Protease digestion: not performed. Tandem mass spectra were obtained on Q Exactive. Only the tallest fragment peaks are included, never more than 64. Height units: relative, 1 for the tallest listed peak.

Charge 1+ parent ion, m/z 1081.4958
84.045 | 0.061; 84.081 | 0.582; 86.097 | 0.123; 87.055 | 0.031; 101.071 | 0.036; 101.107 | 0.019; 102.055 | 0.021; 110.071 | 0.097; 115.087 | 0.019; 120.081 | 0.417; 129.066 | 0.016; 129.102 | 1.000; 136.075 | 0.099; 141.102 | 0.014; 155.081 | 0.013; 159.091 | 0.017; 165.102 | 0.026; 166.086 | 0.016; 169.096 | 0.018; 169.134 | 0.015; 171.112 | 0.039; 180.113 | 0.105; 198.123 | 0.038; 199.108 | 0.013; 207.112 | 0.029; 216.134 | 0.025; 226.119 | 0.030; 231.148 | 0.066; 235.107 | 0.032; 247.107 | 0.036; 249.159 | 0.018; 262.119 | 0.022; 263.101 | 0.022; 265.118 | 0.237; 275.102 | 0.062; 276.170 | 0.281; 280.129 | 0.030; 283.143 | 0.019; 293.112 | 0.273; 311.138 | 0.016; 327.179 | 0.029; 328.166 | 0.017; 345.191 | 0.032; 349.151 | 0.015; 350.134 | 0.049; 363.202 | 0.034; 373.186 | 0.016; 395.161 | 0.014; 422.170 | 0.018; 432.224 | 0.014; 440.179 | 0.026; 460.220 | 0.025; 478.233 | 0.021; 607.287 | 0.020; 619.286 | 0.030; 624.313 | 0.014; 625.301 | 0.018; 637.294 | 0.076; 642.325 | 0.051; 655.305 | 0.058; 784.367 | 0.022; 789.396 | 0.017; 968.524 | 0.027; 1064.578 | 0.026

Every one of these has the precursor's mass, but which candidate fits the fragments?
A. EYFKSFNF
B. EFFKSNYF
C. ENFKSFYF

Candidate A: EYFKSFNF.

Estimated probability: 99%
Interpreted peaks: 84.05 imm. E-H2O; 84.08 imm. K-NH3; 87.06 imm. N; 101.11 imm. K; 102.06 a1; 120.08 imm. F; 136.08 imm. Y; 166.09 y1; 262.12 y2-H2O; 265.12 a2; 280.13 y2; 293.11 b2; 345.19 internal FKS-H2O; 349.15 internal SFN; 363.20 internal FKS; 440.18 b3; 624.31 y5-H2O; 625.30 y5-NH3; 637.29 b5-H2O; 642.33 y5; 655.31 b5; 784.37 b6-H2O; 789.40 y6